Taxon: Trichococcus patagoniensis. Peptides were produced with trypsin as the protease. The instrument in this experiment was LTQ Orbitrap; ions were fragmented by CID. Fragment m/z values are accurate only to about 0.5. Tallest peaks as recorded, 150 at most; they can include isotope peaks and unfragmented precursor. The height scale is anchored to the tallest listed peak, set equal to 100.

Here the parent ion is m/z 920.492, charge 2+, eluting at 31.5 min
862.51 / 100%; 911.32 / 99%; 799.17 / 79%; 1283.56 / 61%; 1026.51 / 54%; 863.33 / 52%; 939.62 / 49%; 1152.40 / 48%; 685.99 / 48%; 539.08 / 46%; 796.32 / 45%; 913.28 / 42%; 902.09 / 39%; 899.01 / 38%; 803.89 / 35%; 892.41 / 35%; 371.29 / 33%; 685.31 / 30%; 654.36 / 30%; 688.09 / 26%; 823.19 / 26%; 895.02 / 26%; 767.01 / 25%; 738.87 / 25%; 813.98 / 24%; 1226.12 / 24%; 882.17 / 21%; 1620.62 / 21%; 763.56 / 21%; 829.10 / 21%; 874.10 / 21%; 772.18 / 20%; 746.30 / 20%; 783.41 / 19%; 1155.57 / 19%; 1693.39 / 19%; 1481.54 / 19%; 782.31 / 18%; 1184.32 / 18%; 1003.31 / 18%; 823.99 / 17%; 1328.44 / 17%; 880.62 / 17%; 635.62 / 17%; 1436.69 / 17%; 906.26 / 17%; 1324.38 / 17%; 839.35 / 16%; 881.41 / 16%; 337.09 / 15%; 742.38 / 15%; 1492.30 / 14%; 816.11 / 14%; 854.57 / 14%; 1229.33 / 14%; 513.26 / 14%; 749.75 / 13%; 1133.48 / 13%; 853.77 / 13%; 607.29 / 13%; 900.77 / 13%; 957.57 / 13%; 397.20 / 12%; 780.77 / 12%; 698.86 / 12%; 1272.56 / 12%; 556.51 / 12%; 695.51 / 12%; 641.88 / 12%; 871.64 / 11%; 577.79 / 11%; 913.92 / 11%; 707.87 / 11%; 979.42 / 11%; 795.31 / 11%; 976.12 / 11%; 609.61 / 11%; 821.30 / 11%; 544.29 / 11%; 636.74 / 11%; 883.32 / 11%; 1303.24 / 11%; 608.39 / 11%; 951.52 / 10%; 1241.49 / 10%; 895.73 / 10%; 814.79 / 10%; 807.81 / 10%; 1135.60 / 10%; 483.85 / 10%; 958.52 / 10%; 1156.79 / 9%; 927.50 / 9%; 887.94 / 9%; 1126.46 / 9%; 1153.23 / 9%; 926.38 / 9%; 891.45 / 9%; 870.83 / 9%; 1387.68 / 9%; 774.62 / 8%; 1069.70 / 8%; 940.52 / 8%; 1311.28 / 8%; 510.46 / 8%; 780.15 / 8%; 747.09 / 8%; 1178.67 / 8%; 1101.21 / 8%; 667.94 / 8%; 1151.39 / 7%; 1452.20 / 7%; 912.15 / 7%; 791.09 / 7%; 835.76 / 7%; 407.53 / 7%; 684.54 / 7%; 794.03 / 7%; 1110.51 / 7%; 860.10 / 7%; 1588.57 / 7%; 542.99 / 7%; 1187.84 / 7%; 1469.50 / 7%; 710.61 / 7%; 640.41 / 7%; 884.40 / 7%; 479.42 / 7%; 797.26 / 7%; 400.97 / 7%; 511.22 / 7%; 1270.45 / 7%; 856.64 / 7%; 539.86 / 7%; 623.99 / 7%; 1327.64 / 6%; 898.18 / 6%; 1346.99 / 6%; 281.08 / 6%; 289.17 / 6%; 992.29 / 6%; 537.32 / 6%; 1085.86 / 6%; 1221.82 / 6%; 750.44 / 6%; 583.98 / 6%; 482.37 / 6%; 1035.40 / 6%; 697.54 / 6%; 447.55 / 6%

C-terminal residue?
K, lysine.

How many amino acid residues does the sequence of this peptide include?
Number of residues: 16.

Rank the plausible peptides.
ELQDAQEIPNETIVIK
Certainty: firm

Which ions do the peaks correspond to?
b3 (371.29), b5-H2O (539.08), b6 (685.31), b7-H2O (796.32), y14^2 (799.17), precursor-H2O^2 (911.32), y8 (913.28), b8 (927.50), y9 (1026.51), a10 (1110.51), y10 (1155.57), y11 (1283.56), b13 (1481.54)

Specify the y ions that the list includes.
y8, y9, y10, y11 and y14.

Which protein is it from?
Trehalose operon repressor (C8U37_11343, A0A2T5III5), residues 84 to 99.

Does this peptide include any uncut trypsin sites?
No.

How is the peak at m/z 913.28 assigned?
The peak at m/z 913.28 comes from y8, that is, the last 8 residues (PNETIVIK), charge 1+.